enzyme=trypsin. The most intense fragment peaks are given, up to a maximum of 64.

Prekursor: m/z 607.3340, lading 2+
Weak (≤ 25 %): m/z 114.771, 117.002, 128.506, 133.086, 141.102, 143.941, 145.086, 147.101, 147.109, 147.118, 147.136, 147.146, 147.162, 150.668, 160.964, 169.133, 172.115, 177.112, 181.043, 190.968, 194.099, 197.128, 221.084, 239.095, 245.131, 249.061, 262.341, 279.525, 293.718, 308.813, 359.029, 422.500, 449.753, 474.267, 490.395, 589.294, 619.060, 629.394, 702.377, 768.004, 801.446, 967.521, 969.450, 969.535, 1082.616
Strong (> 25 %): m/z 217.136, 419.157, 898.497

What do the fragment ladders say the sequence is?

From precursor m/z 607.3340 and charge 2+, the neutral mass comes to 1212.653 Da.

Reading from the C-terminal end, the y series starts at water plus a proton (19.018):
y(n) 474.267: +455.249 = residues not identified by this step
y(n) 589.294: +115.027 = D
y(n) 702.377: +113.083 = L/I
y(n) 801.446: +99.069 = V
y(n) 898.497: +97.051 = P
y(n) 969.535: +71.038 = A
y(n) 1082.616: +113.081 = L/I
The whole peptide (MH+) lies 131.04 above the last y ion, matching M

Sequence with mass gaps: MLAPVLD[455.249 Da]. Mass does not tell L from I, so L stands for either.

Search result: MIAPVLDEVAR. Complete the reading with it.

455.249 = EVAR (calculated 455.249)
Its calculated mass is 1212.654 Da, and the precursor gives 1212.653.

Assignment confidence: confident
Peak annotations: 898.497 y(8), 217.136 a(2), 969.535 y(9), 702.377 y(6), 449.753 y(8)^2+, 245.131 b(2), 801.446 y(7), 169.133 int(PV-CO), 474.267 y(4), 589.294 y(5), 1082.616 y(10), 197.128 int(PV)